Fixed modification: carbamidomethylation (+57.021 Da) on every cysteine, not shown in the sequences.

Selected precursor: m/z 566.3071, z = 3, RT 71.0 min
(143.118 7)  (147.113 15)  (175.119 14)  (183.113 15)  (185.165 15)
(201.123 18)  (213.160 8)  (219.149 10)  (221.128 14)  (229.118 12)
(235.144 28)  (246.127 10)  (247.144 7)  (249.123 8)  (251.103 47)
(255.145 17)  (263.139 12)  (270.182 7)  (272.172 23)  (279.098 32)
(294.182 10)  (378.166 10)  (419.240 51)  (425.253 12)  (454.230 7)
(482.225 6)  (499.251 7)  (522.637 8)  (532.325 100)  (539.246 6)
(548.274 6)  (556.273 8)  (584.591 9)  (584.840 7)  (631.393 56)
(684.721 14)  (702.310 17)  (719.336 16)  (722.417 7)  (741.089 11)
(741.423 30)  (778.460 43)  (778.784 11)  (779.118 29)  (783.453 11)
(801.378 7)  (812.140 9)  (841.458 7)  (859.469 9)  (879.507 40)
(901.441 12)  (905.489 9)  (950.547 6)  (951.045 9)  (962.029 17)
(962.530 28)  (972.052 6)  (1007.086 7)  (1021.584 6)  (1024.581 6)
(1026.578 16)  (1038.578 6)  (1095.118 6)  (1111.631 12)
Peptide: VGDNIGYVTFVLFPR
Posterior probability: 99%
Other possibilities: none in contention
Modified residues: none; Calculated monoisotopic mass: 1695.8984 Da; Protein match: Actin-related protein 2/3 complex subunit 2 (Arpc2, Q9VIM5); Location: 216-230; Taxon: Drosophila melanogaster; Precursor neutral mass: 1695.899 Da
Marked peaks: 175.12: y1 | 272.17: y2 | 419.24: y3 | 532.33: y4 | 631.39: y5 | 778.46: y6 | 879.51: y7 | 499.25: b5 | 556.27: b6 | 719.34: b7 | 255.15: y2-NH3 | 482.23: b5-NH3 | 539.25: b6-NH3 | 702.31: b7-NH3 | 801.38: b8-NH3 | 901.44: b9-H2O | 183.11: internal-VT-H2O | 185.17: internal-VL-CO | 201.12: internal-VT | 213.16: internal-VL | 219.15: internal-FV-CO | 221.13: internal-TF-CO | 235.14: internal-YV-CO | 247.14: internal-FV | 249.12: internal-TF | 263.14: internal-YV

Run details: Organism of origin: Drosophila melanogaster. Experimental condition: material: ovary; genotype: transgenic Zucchini-TurboID; treatment: bait: Zucchini-TurboID; extract: streptavidin-enriched biotinylated peptides. Proteins were digested with trypsin. Acquisition details: instrument Orbitrap Eclipse, fragmentation HCD.